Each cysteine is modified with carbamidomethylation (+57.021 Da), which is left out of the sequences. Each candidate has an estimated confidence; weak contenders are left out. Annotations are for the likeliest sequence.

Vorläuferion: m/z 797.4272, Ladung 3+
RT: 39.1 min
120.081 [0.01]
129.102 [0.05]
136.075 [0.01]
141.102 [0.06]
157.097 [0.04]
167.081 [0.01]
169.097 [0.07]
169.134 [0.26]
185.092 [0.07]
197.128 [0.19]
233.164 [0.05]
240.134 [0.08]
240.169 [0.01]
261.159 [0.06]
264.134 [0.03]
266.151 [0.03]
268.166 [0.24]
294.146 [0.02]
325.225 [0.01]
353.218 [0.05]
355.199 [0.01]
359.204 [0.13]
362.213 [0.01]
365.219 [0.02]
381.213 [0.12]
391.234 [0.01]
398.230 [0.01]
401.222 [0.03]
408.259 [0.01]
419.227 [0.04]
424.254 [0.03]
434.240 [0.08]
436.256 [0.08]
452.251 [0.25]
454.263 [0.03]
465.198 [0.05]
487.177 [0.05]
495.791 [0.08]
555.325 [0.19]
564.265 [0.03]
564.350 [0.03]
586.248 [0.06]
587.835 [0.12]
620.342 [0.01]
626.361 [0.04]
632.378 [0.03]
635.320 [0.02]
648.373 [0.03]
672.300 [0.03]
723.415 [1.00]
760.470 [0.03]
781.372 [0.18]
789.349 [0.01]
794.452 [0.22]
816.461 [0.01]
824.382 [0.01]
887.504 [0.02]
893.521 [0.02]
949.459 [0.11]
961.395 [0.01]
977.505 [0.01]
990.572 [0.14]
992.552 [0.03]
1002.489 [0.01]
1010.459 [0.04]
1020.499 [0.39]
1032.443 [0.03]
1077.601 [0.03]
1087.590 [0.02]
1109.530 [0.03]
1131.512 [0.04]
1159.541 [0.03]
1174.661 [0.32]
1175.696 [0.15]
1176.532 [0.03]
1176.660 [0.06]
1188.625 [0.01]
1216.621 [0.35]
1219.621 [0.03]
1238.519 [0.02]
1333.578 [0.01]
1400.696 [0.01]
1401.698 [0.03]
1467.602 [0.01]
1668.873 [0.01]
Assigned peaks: 359.204: y3 +PSR | 555.325: y5 +PV | 626.361: y6 +A | 723.415: y7 +P | 362.213: y7^2 | 794.452: y8 +A | 893.521: y9 +V | 990.572: y10 +P | 495.791: y10^2 | 1077.601: y11 +S | 1174.661: y12 +P | 587.835: y12^2 | 781.372: b7 | 949.459: b9 +PA | 1020.499: b10 +A | 1216.621: b12 +PV | 1400.696: b14 +PS | 1002.489: b10-H2O | 1188.625: a12 | 141.102: int(PA-CO) | 157.097: int(PS-CO) | 167.081: int(PS-H2O) | 169.097: int(PA) | 169.134: int(PV-CO) | 185.092: int(PS) | 197.128: int(PV) | 240.134: int(PAA) | 266.151: int(PAP) | 268.166: int(VPA) | 325.225: int(KPV) | 355.199: int(EKP) | 365.219: int(PVPA) | 381.213: int(PVPS) | 436.256: int(PVPAA) | 452.251: int(PSPVA) | 454.263: int(EKPV)
Interpretation: [Gln->pyro-Glu]-QSEEKPVPAAPVPSPVAPAPVPSR - near certain
Modifications: cyclisation to pyroglutamate on the N-terminus
Explained intensity: 77%
Cleavages seen: 12 of 23
Species: Homo sapiens
Residues the ladder does not order: Q1-V7, P8-A9, P11-V12, P20-V21, P22-R24

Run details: Taxon: Homo sapiens. Frag. method: HCD.